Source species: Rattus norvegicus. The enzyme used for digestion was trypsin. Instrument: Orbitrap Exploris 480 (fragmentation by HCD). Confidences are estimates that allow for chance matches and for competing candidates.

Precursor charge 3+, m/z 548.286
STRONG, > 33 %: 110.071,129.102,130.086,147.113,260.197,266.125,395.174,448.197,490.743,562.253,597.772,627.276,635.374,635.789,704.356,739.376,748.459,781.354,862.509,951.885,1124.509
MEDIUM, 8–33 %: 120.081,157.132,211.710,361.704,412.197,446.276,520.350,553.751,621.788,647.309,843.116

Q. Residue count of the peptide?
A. The peptide has 13 residues.

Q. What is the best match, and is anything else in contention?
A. {"HQEKEENLDFIIK": "99%"}

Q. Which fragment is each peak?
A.
147.113 → y1
260.197 → y2
520.350 → y4
635.374 → y5
748.459 → y6
862.509 → y7
266.125 → b2
395.174 → b3
781.354 → b6
448.197 → b7++
562.253 → b9++
635.789 → b10++
129.102 → y1-H2O
130.086 → y1-NH3
553.751 → b9-NH3++
627.276 → b10-NH3++
110.071 → immonium H
120.081 → immonium F